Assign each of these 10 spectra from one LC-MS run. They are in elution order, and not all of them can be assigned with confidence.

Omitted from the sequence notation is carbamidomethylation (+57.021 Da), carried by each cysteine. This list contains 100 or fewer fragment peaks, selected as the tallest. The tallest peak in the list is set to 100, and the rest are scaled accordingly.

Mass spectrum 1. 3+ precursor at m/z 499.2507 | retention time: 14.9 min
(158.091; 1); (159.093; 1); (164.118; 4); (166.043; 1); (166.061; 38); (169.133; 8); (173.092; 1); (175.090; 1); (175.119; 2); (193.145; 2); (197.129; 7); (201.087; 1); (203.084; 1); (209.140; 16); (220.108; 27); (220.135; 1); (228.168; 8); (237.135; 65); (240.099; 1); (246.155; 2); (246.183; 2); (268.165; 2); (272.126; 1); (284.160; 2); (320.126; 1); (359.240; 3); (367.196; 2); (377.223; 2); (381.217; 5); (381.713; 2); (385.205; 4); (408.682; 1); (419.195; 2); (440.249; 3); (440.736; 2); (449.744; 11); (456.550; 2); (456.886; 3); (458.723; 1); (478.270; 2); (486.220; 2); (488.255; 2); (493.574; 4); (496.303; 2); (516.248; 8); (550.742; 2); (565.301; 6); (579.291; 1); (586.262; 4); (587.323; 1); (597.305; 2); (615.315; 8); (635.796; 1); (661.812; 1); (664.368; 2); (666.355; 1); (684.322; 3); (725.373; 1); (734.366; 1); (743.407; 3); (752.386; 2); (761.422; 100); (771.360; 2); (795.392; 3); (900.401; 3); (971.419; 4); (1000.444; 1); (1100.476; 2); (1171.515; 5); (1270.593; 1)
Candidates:
1. KPVAEAES[Formyl]CHLAR (confidence 0.40)
Ion assignments: y1-NH3 (158.091); y1 (175.119); y2 (246.155); y3 (359.240); y12^3 (456.550); y12^3 iso1 (456.886); y8^2 (486.220); p-NH3^3 (493.574); y4 (496.303); y9^2 (550.742); y10^2 (586.262); y11^2 (635.796); y12^2 (684.322); b7 (725.373); y6 (771.360); y7 (900.401); y8 (971.419); b9 (1000.444); y9 (1100.476); y10 (1171.515); y11 (1270.593)

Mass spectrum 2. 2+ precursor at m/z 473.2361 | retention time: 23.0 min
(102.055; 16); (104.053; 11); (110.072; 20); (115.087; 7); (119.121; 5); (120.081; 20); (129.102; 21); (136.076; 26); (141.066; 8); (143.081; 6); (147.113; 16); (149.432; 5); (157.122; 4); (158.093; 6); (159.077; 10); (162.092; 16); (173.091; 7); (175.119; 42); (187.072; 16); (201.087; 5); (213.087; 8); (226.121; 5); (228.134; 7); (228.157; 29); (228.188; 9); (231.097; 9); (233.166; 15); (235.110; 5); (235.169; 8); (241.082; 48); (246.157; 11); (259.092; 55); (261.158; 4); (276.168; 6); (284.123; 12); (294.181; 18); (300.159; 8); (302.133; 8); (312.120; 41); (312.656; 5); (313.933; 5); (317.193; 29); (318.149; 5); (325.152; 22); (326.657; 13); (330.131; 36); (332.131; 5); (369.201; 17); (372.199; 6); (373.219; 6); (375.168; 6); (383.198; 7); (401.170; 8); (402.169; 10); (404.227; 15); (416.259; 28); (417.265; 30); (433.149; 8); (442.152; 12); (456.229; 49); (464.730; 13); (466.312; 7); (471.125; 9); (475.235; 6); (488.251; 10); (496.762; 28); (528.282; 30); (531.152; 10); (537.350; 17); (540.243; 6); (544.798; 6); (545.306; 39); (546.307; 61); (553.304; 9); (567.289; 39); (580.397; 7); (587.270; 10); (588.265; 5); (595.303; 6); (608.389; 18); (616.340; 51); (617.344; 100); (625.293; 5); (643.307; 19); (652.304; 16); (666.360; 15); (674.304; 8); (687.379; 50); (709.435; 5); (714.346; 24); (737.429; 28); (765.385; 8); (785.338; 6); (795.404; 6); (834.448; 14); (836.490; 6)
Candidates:
1. [Formyl]-ETAAEVAAR (confidence 0.85)
Ion assignments: Imm-E (102.055); y1-NH3 (158.093); y1 (175.119); a2 (231.097); b2-H2O (241.082); y2 (246.157); b2 (259.092); y6-NH3^2 (300.159); a3 (302.133); b3-H2O (312.120); y3 (317.193); b3 (330.131); b4 (401.170); y4 (416.259); p-NH3^2 (464.730); y5-NH3 (528.282); y5 (545.306); y6 (616.340); y7 (687.379)

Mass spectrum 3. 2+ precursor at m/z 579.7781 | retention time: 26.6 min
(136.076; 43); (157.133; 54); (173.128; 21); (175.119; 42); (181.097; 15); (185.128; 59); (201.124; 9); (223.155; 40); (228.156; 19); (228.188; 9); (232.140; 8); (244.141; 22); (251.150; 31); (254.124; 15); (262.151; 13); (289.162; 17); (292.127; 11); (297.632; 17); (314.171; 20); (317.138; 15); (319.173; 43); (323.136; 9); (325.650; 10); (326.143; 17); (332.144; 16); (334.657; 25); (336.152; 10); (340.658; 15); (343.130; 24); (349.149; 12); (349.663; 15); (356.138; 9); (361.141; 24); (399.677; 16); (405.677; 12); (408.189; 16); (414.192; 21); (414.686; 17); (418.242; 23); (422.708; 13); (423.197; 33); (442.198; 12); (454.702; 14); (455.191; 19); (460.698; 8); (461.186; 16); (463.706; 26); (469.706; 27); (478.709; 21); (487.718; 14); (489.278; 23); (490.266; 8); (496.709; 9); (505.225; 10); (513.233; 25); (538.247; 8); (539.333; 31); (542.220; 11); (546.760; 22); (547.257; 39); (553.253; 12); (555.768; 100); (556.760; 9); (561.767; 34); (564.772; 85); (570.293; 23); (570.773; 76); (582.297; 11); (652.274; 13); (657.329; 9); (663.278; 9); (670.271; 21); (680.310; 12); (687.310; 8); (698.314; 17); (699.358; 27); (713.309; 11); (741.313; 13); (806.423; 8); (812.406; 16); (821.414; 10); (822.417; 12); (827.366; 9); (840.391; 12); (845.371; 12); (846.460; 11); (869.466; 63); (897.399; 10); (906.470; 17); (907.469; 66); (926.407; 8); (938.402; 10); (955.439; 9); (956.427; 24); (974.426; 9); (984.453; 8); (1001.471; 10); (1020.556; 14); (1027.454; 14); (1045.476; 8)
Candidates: none found

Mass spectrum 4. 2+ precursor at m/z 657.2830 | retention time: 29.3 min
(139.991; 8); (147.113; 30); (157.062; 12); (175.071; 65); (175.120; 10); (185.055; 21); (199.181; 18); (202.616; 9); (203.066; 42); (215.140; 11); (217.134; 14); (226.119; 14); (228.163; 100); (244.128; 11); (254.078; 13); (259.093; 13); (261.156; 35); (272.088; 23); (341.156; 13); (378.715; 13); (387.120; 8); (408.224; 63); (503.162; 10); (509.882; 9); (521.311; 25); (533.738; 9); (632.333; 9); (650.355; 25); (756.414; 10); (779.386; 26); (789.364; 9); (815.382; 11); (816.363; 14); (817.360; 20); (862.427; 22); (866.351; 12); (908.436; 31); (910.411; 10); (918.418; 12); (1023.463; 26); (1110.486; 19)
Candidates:
1. DSSDEEEIFNK via the M+1 peak (confidence 0.99)
Ion assignments: y1 (147.113); a2 (175.071); b2-H2O (185.055); b2 (203.066); y2-NH3 (244.128); int. EE (259.093); y2 (261.156); b3-H2O (272.088); b4-H2O (387.120); y3 (408.224); int. DEEE (503.162); y4 (521.311); y5-H2O (632.333); y5 (650.355); y6 (779.386); y7 (908.436); y8 (1023.463); y9 (1110.486)

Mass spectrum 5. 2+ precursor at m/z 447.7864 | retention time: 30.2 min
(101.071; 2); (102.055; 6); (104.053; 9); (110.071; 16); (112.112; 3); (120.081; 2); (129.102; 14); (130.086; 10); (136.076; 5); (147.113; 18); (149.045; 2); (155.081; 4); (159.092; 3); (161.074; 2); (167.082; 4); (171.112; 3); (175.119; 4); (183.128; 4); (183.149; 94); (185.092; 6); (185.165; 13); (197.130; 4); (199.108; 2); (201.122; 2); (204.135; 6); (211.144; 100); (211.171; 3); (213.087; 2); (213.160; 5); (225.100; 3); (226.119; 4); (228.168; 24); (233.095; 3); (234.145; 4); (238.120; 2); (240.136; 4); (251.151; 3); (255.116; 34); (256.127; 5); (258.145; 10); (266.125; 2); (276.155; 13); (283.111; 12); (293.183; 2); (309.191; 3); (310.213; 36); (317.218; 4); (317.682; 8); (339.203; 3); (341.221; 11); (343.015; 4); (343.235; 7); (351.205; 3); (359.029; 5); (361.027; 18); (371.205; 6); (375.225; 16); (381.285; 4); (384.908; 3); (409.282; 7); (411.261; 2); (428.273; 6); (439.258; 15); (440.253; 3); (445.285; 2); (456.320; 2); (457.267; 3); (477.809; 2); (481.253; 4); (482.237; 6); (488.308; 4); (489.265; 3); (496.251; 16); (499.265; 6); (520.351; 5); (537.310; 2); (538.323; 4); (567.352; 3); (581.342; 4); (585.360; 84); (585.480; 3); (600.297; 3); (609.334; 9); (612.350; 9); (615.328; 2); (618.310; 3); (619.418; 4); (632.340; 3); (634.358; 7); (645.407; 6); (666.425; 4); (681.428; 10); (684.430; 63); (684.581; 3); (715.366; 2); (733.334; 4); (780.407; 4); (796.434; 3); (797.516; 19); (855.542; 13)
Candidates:
1. PIVPLVEK (confidence 0.99)
Ion assignments: Imm-E (102.055); y1-H2O (129.102); y1-NH3 (130.086); y1 (147.113); a2 (183.149); int. IV-CO (185.165); int. VP (197.130); b2 (211.144); int. IV (213.160); y2-H2O (258.145); y2 (276.155); y5^2 (293.183); b3 (310.213); y3 (375.225); int. VPLV (409.282); int. PLVE (439.258); y4 (488.308); b5 (520.351); y5-H2O (567.352); y5 (585.360); b6 (619.418); y6-H2O (666.425); y6 (684.430); y7 (797.516)

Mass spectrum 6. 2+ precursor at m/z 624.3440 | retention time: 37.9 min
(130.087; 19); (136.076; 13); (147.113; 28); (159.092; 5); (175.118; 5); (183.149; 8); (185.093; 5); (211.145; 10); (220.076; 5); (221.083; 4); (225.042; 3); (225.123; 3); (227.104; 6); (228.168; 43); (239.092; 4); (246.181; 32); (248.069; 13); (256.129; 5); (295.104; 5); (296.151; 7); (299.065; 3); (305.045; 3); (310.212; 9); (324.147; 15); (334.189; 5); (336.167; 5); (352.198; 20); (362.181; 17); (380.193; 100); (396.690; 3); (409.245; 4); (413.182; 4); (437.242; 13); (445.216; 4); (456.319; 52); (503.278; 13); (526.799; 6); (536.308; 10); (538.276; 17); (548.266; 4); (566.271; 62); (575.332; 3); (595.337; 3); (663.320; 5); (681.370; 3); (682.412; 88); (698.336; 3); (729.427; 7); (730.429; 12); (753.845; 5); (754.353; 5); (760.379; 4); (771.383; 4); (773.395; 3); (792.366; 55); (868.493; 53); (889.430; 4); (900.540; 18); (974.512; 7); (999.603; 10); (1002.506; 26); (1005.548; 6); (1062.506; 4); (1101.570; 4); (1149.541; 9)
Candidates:
1. [Formyl]-ITHWPEPIVK (confidence 0.75)
2. IT[Formyl]HWPEPIVK (confidence 0.10)
Same sequence; the site is what is uncertain.
Ion assignments under the best match: y1-NH3 (130.087); y1 (147.113); Imm-W (159.092); int. PI-CO (183.149); int. PI (211.145); b2-H2O (225.123); int. PE (227.104); y2-H2O (228.168); y2 (246.181); int. HW-CO (296.151); int. PIV (310.212); int. HW (324.147); a3 (352.198); b3-H2O (362.181); b3 (380.193); b6^2 (396.690); int. WPE (413.182); int. PEPI (437.242); b7^2 (445.216); y4 (456.319); y8^2 (503.278); int. PEPIV (536.308); a4 (538.276); b4-H2O (548.266); b4 (566.271); b5 (663.320); y6 (682.412); b6 (792.366); y7 (868.493); a8 (974.512); b8 (1002.506); y8 (1005.548); b9 (1101.570)

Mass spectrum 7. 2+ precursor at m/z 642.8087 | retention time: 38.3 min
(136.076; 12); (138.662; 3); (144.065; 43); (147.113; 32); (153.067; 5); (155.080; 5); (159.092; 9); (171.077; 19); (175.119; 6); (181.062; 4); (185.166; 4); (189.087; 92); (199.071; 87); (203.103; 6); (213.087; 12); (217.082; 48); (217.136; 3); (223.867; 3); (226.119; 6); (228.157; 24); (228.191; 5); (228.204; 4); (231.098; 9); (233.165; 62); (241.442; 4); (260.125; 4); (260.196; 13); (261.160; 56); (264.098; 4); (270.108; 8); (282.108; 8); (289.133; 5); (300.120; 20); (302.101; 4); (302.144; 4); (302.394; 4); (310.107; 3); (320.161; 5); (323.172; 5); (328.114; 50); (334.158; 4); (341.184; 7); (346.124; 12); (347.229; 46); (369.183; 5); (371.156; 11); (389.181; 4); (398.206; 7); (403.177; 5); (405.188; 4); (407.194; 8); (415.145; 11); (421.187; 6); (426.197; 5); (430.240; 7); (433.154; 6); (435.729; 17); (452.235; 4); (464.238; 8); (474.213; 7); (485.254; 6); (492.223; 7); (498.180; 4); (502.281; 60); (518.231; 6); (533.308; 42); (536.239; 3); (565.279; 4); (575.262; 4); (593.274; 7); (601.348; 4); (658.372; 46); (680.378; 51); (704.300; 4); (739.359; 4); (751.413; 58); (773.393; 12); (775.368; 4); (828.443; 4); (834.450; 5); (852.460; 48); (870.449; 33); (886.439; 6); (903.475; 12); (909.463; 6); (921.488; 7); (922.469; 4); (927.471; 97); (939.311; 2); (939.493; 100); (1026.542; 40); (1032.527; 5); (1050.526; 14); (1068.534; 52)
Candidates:
1. DTESTAFWSIK (confidence 0.99)
Ion assignments: y1 (147.113); Imm-W (159.092); a2 (189.087); b2-H2O (199.071); int. TE-CO (203.103); int. TE-H2O (213.087); b2 (217.082); int. TE (231.098); int. STA (260.125); y2 (260.196); int. TAF (320.161); b3-H2O (328.114); int. FW (334.158); b3 (346.124); y3 (347.229); int. FWS-H2O (403.177); int. STAF (407.194); b4-H2O (415.145); int. FWS (421.187); b4 (433.154); int. AFWS (492.223); y4 (533.308); y5 (680.378); y6 (751.413); y7-H2O (834.450); y7 (852.460); y8-H2O (921.488); y8-NH3 (922.469); y8 (939.493); y9-H2O (1050.526); y9 (1068.534)

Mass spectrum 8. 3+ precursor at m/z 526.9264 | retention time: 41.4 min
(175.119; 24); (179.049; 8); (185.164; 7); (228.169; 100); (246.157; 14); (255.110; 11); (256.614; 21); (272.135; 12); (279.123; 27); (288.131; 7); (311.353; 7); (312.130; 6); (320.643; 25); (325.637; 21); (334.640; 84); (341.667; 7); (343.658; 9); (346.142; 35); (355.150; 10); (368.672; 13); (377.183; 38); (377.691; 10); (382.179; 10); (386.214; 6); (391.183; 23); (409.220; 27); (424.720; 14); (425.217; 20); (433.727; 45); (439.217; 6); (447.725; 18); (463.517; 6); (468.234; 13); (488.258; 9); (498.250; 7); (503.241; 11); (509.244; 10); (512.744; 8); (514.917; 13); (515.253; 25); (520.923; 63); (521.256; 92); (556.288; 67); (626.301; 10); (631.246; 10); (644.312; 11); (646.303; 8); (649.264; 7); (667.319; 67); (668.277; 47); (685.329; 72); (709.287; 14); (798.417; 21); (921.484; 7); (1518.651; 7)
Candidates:
1. DRPFQLLEFYAR plus an aluminium ion in place of three protons (+23.958 Da), site not determined (confidence 0.90)
Ion assignments: y1 (175.119); y2 (246.157); b5-H2O^2 (325.637); b5^2 (334.640); b6-H2O^2 (382.179); b6^2 (391.183); y3 (409.220); b7-NH3^2 (439.217); b7^2 (447.725); b8-H2O^2 (503.241); p-H2O^3 (520.923); p-NH3^3 (521.256); y4 (556.288); b10^2 (667.319); b5 (668.277); y5 (685.329); y6 (798.417)

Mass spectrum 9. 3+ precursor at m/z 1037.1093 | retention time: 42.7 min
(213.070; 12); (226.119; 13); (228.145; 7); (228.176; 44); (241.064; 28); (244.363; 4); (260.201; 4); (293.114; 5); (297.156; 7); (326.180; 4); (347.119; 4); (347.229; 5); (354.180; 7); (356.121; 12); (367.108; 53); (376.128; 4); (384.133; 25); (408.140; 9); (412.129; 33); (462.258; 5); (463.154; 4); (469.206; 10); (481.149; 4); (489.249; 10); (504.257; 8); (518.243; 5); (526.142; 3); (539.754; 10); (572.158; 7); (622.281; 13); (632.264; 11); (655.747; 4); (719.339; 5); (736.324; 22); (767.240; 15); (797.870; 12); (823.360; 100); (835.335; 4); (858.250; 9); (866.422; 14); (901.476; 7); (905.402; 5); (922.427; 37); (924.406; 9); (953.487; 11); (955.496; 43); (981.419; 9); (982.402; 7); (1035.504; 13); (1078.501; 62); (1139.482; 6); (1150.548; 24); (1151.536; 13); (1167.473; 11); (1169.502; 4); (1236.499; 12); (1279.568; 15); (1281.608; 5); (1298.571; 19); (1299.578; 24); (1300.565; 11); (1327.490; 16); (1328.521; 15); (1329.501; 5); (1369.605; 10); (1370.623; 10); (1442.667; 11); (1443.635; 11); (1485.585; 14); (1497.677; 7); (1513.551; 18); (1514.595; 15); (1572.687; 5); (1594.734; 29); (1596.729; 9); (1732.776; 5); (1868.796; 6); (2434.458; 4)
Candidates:
1. TRDGSDYEGWCWPGAAGYPDFTNPTMR via the M+2 peak (confidence 0.90)
Ion assignments: int. PGA (226.119); int. PGAA (297.156); int. PGAAG (354.180); int. DYE (408.140); y4 (504.257); y9^2 (539.754); b6 (632.264); b11-NH3^2 (655.747); y6 (719.339); y15^2 (797.870); y7 (866.422); y9 (1078.501); a10 (1139.482); b10 (1167.473); b22-H2O^2 (1236.499); y11 (1298.571); y11 iso1 (1299.578); b11 (1327.490); y12 (1369.605); a12 (1485.585); y14 (1497.677); b12 (1513.551); y15 (1594.734)

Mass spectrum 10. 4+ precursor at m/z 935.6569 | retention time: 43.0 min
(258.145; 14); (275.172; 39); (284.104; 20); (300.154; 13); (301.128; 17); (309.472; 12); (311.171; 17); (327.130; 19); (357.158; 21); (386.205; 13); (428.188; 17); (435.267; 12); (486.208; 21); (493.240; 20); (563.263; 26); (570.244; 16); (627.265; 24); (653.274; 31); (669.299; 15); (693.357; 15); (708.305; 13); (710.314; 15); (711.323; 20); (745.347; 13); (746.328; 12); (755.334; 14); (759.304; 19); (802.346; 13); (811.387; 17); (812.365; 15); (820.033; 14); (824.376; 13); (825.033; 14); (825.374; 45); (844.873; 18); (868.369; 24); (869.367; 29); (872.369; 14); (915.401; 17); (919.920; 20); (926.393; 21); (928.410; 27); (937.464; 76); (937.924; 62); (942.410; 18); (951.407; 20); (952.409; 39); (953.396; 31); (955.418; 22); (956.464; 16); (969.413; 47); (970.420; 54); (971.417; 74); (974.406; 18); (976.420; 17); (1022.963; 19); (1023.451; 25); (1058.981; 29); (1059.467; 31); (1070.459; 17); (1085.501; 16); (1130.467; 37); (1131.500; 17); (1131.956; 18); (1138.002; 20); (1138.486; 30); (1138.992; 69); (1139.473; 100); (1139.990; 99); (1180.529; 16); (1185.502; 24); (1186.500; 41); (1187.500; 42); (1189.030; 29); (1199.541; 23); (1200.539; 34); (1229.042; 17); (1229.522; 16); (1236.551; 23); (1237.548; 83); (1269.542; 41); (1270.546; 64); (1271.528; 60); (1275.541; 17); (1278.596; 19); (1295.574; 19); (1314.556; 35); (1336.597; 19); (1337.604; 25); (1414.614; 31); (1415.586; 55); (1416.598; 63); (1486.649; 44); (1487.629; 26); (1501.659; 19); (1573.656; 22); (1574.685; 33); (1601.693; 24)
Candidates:
1. [Formyl]-DVLHCTNTWNPVCATDDITYHNICTFCQQK (confidence 0.40)
Ion assignments: y2-NH3 (258.145); y2 (275.172); int. NPV (311.171); int. PVC (357.158); y3-NH3 (386.205); y7^2 (486.208); b4 (493.240); y4 (563.263); b5 (653.274); y6 (811.387); y20^3 (824.376); b7 (868.369); b8-H2O (951.407); y7-H2O (953.396); b8 (969.413); b8 iso1 (970.420); y7 (971.417); y18^2 (1138.002); y9-H2O (1180.529); y19^2 (1187.500); y29^3 (1199.541); b10 (1269.542); b21^2 (1271.528)

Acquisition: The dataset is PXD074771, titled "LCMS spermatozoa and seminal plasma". The sample originates from Equus caballus. The enzyme used for digestion was trypsin. The instrument was Q Exactive HF, and the fragmentation method was HCD.